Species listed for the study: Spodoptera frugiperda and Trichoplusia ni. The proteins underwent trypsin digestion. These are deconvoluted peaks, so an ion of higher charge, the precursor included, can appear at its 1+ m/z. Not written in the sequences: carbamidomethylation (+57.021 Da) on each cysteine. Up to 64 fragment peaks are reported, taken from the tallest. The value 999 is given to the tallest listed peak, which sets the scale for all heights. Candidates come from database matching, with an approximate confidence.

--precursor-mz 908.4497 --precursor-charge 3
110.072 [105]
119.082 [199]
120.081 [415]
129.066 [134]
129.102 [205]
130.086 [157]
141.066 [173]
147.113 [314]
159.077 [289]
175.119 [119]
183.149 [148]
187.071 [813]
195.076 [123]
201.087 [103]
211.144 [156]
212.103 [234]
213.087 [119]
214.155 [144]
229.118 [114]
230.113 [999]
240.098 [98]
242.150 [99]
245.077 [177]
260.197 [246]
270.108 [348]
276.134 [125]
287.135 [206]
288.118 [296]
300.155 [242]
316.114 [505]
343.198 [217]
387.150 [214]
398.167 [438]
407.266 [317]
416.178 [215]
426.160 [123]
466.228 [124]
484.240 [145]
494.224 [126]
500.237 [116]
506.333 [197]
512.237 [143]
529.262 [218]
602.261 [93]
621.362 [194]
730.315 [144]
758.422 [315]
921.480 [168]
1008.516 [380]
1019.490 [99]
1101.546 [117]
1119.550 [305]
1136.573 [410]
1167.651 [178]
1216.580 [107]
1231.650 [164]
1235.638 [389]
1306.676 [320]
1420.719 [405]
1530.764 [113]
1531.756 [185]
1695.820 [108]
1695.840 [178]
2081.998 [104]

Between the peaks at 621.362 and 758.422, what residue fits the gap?
With a residue mass of 137.059, histidine (H) matches the gap of 137.060.

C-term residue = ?
Lysine, symbol K.

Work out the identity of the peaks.
| m/z | ion |
|---|---|
| 147.113 | y1 |
| 260.197 | y2 |
| 407.266 | y3 |
| 506.333 | y4 |
| 621.362 | y5 |
| 758.422 | y6 |
| 921.480 | y7 |
| 1008.516 | y8 |
| 1136.573 | y9 |
| 1235.638 | y10 |
| 1306.676 | y11 |
| 1420.719 | y12 |
| 1695.840 | y14 |
| 2081.998 | y18 |
| 187.071 | b2 |
| 288.118 | b3 |
| 416.178 | b4 |
| 529.262 | b5 |
| 129.102 | y1-H2O |
| 130.086 | y1-NH3 |
| 1119.550 | y9-NH3 |
| 1530.764 | y13-H2O |
| 1531.756 | y13-NH3 |
| 270.108 | b3-H2O |
| 398.167 | b4-H2O |
| 512.237 | b5-NH3 |
| 159.077 | a2 |
| 201.087 | EA internal |
| 212.103 | TQ-H2O internal |
| 214.155 | QI-CO internal |
| 230.113 | TQ internal |
| 242.150 | QI internal |
| 245.077 | DE internal |
| 276.134 | FQ internal |
| 300.155 | LAD internal |
| 316.114 | ADE internal |
| 343.198 | TQI internal |
| 387.150 | ADEA internal |
| 110.072 | immonium H |
| 120.081 | immonium F |

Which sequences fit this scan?
1. GETQILADEAFQNAVQSYHDVFLK - 99%

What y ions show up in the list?
y1, y2, y3, y4, y5, y6, y7, y8, y9, y10, y11, y12, y14 and y18.

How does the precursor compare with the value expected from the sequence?
A theoretical m/z of 908.4486 puts the error at +1.3 ppm.